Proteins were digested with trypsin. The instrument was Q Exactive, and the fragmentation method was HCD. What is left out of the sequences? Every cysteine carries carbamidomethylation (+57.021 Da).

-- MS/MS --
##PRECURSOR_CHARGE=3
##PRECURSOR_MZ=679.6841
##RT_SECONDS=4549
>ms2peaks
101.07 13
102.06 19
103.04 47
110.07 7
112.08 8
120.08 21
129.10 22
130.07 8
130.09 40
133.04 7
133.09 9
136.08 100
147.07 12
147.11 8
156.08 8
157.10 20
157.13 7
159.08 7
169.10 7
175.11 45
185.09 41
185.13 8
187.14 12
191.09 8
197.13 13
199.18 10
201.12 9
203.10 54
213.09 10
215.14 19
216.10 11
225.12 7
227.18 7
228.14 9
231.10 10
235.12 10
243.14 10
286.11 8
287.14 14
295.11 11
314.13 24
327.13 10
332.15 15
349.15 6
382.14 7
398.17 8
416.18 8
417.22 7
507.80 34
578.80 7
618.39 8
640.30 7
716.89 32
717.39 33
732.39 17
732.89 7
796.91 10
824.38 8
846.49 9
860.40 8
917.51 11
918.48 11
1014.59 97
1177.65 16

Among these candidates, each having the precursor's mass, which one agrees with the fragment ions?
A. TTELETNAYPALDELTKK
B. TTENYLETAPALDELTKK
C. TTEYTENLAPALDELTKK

A, peptide TTELETNAYPALDELTKK.

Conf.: 99%
Assigned peaks: Imm-E = 102.06; y(1)-H2O = 129.10; y(1)-NH3 = 130.09; Imm-Y = 136.08; y(1) = 147.11; internal-AL-CO = 157.13; internal-PA = 169.10; a(2) = 175.11; b(2)-H2O = 185.09; internal-AL = 185.13; internal-LT-CO = 187.14; internal-LT-H2O = 197.13; b(2) = 203.10; internal-TE-H2O = 213.09; internal-LT = 215.14; internal-TN = 216.10; internal-EL-H2O = 225.12; internal-TE = 231.10; internal-EL = 243.14; internal-TNA = 287.14; b(3)-H2O = 314.13; b(3) = 332.15; internal-NAY = 349.15; internal-ETNA = 416.18; y(9)^2 = 507.80; y(5) = 618.39; y(13)^2 = 732.39; y(14)^2 = 796.91; y(7) = 846.49; b(8) = 860.40; y(9) = 1014.59; y(10) = 1177.65